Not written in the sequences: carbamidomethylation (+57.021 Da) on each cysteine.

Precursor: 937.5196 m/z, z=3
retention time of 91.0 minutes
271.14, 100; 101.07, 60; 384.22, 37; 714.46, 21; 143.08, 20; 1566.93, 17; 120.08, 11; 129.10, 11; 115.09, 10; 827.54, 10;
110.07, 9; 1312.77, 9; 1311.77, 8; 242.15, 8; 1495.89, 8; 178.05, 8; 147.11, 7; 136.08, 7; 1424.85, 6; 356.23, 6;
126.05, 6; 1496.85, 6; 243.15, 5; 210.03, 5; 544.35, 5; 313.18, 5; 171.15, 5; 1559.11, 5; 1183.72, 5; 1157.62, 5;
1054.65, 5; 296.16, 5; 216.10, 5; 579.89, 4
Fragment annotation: 147.11 (y1 +K); 544.35 (y5); 714.46 (y7 +GL); 827.54 (y8 +L); 1183.72 (y11 +EQV); 1311.77 (y12 +Q); 1424.85 (y13 +I); 1495.89 (y14 +A); 1566.93 (y15 +A); 143.08 (b2 +AA); 271.14 (b3 +Q); 384.22 (b4 +L); 129.10 (y1-H2O); 115.09 (a2); 243.15 (a3); 356.23 (a4); 216.10 (internal SQ); 242.15 (internal QL); 313.18 (internal AQL); 101.07 (imm(Q)); 1312.77 (y12 13C)
Likeliest peptide: AAQLIGTCSQNVAAIQEQVLGLGALRK as its M+1 isotope
Chance of being right: 0.90
Modified residues: only the fixed ones
Molecular formula: C120H209N37O38S
Calculated mass: 2808.5280 Da
Bonds covered: 12 of 26
Protein: Hsp70-binding protein 1 (HSPBP1, Q9NZL4)
Species: Homo sapiens
Neutral mass: 2809.537 Da (M+1 peak)
Order not fixed by the main ion series: I5-V12, E17-V19, G21-L22, G23-R26

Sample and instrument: Sample origin: Homo sapiens. Conditions of this sample: material: colon tissue; method: LC-MS/MS, Q Exactive HF. The protease used was trypsin. MS2 fragmentation method: HCD.